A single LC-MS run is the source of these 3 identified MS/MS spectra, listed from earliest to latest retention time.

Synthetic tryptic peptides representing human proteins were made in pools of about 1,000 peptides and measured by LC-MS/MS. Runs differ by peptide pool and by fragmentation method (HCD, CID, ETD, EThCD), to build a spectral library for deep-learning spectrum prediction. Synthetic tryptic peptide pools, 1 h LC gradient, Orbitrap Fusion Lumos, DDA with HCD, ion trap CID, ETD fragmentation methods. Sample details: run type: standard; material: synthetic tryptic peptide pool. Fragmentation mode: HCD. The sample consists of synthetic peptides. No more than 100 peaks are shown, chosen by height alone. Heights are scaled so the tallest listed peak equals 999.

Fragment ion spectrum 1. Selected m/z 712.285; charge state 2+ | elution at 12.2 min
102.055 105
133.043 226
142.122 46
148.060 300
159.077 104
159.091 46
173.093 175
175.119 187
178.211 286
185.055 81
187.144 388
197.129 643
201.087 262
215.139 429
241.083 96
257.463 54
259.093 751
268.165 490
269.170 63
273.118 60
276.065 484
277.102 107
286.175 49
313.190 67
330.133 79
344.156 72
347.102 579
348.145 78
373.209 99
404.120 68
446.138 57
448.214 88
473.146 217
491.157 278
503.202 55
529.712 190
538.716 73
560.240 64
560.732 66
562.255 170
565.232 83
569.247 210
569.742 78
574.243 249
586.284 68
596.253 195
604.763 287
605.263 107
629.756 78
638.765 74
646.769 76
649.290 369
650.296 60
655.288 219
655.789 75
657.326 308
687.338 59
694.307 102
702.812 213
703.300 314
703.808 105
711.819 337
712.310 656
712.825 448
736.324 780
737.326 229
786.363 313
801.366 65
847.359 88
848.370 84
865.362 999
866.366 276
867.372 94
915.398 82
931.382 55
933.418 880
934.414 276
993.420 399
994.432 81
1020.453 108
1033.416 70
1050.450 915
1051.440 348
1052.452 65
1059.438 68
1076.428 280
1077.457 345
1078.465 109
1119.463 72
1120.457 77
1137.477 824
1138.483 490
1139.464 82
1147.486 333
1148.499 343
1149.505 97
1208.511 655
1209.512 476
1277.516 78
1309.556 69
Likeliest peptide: C[Carbamidomethyl]DAGSPSKDSAAEE (99%)
Explained peaks: 102.055 imm(E) | 133.043 a1 | 148.060 y1 | 259.093 y2-H2O | 276.065 b2 | 277.102 y2 | 313.190 int. PSK | 330.133 y3-H2O | 347.102 b3 | 348.145 y3 | 404.120 b4 | 473.146 b5-H2O | 491.157 b5 | 503.202 b10++ | 529.712 b11-H2O++ | 538.716 b11++ | 565.232 b12-H2O++ | 574.243 b12++ | 586.284 int. PSKDSA | 629.756 b13-H2O++ | 638.765 b13++ | 915.398 y9-H2O | 933.418 y9 | 934.414 y9 13C | 1020.453 y10 | 1076.428 b11 | 1077.457 y11 | 1078.465 y11 13C | 1119.463 a12 | 1120.457 a12 13C | 1147.486 b12 | 1148.499 y12 | 1149.505 y12 13C

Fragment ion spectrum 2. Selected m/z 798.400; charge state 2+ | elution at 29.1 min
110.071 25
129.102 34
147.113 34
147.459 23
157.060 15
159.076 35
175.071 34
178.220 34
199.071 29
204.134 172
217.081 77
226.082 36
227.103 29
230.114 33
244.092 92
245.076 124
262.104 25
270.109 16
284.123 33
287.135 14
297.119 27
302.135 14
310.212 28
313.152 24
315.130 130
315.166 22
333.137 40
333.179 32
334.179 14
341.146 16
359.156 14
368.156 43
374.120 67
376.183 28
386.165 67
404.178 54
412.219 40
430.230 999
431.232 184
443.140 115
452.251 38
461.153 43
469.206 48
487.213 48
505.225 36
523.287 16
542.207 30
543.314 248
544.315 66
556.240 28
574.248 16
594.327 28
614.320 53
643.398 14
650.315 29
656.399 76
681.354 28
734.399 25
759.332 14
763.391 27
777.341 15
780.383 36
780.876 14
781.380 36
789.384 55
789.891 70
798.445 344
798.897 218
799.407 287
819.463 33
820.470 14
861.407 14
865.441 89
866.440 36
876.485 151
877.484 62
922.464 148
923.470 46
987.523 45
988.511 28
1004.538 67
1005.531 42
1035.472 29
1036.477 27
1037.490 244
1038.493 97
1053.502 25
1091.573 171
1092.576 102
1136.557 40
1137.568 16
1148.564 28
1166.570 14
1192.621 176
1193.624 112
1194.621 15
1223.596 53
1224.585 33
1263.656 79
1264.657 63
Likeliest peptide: SSSAATSQGYILPEGK (99%)
Explained peaks: 129.102 y1-H2O | 147.113 y1 | 157.060 b2-H2O | 159.076 int. SA | 175.071 b2 | 204.134 y2 | 227.103 int. PE | 230.114 int. SAA | 244.092 b3-H2O | 262.104 b3 | 284.123 int. PEG | 315.130 b4-H2O | 315.166 y3-H2O | 333.137 b4 | 333.179 y3 | 334.179 int. GYI | 376.183 a5 | 386.165 b5-H2O | 404.178 b5 | 412.219 y4-H2O | 430.230 y4 | 431.232 y4 13C | 487.213 b6-H2O | 505.225 b6 | 543.314 y5 | 544.315 y5 13C | 574.248 b7-H2O | 656.399 y6 | 759.332 b9-H2O | 777.341 b9 | 789.891 p-NH3++ | 819.463 y7 | 820.470 y7 13C | 876.485 y8 | 877.484 y8 13C | 987.523 y9-NH3 | 988.511 y9-NH3 13C | 1004.538 y9 | 1005.531 y9 13C | 1035.472 b11-H2O | 1036.477 b11-H2O 13C | 1091.573 y10 | 1092.576 y10 13C | 1148.564 b12-H2O | 1166.570 b12 | 1192.621 y11 | 1193.624 y11 13C | 1194.621 y11 13C2

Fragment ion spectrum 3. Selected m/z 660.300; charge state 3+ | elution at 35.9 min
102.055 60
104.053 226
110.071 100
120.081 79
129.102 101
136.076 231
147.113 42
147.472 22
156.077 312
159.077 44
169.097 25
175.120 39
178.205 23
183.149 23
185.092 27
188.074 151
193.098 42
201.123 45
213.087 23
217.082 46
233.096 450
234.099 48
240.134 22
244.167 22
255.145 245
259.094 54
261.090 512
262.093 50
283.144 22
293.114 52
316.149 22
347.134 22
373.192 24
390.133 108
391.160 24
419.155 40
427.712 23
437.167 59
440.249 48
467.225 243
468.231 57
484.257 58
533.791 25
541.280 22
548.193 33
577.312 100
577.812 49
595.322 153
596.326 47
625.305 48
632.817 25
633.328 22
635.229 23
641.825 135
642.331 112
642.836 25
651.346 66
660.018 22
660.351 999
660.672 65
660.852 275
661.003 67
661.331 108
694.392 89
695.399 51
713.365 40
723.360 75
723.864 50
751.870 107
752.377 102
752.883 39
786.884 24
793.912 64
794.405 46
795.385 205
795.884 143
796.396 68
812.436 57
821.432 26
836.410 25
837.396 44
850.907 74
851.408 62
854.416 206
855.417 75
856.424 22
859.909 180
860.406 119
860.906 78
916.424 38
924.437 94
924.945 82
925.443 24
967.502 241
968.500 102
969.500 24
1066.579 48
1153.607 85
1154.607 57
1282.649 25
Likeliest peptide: MEESGYESVLC[Carbamidomethyl]VKPDVH (99%)
Explained peaks: 102.055 imm(E) | 104.053 imm(M) | 110.071 imm(H) | 136.076 imm(Y) | 156.077 y1 | 185.092 int. PD-CO | 213.087 int. PD | 217.082 int. ES | 233.096 a2 | 234.099 a2 13C | 255.145 y2 | 259.094 int. EE | 261.090 b2 | 262.093 b2 13C | 293.114 int. YE | 316.149 int. ESV | 373.192 int. VLC[Carbamidomethyl] | 390.133 b3 | 427.712 y7++ | 437.167 int. ESGY | 440.249 int. VKPD | 467.225 y4 | 468.231 y4 13C | 484.257 y8++ | 533.791 y9++ | 577.312 y10++ | 577.812 y10++ 13C | 595.322 y5 | 596.326 y5 13C | 632.817 y11-H2O++ | 633.328 y11-H2O++ 13C | 641.825 y11++ | 642.331 y11++ 13C | 642.836 y11++ 13C2 | 694.392 y6 | 695.399 y6 13C | 723.360 y12++ | 723.864 y12++ 13C | 751.870 y13++ | 752.377 y13++ 13C | 752.883 y13++ 13C2 | 786.884 y14-NH3++ | 795.385 y14++ | 795.884 y14++ 13C | 796.396 y14++ 13C2 | 836.410 y7-H2O | 837.396 y7-NH3 | 850.907 y15-H2O++ | 851.408 y15-H2O++ 13C | 854.416 y7 | 855.417 y7 13C | 856.424 y7 13C2 | 859.909 y15++ | 860.406 y15++ 13C | 860.906 y15++ 13C2 | 924.437 y16++ | 924.945 y16++ 13C | 925.443 y16++ 13C2 | 967.502 y8 | 968.500 y8 13C | 969.500 y8 13C2 | 1066.579 y9 | 1153.607 y10 | 1154.607 y10 13C | 1282.649 y11